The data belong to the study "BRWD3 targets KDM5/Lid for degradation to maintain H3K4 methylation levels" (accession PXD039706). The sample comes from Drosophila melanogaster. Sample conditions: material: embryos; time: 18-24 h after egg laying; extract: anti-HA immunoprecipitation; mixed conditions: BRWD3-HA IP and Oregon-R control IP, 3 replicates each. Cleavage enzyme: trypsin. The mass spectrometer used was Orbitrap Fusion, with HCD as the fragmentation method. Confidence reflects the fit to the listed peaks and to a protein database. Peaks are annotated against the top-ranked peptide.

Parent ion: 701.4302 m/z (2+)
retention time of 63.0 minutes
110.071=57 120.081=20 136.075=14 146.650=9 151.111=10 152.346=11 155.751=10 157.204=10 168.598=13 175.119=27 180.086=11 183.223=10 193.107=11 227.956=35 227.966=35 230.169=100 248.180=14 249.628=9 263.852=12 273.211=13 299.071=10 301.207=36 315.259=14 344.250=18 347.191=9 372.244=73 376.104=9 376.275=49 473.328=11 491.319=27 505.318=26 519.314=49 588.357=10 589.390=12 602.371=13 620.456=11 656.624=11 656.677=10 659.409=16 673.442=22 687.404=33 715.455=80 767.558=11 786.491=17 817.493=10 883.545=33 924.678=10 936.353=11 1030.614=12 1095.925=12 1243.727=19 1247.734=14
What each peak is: 376.28 (y1), 505.32 (y2), 715.46 (y4), 786.49 (y5), 883.55 (y6), 1030.61 (y7), 301.21 (b1), 372.24 (b2), 519.31 (b3), 687.40 (b5), 273.21 (a1), 344.25 (a2), 491.32 (a3), 659.41 (a5), 120.08 (imm(F)), 230.17 (cleaved tag)
Shortlist: {"[+229.1629]-AAFPAPIEK[+229.1629]": 0.99}
Elemental formula: C61[13C]8H110N12[15N]2O16
Monoisotopic mass: 1400.8433 Da
Share of listed intensity explained: 53%
Bonds covered: 7 of 8
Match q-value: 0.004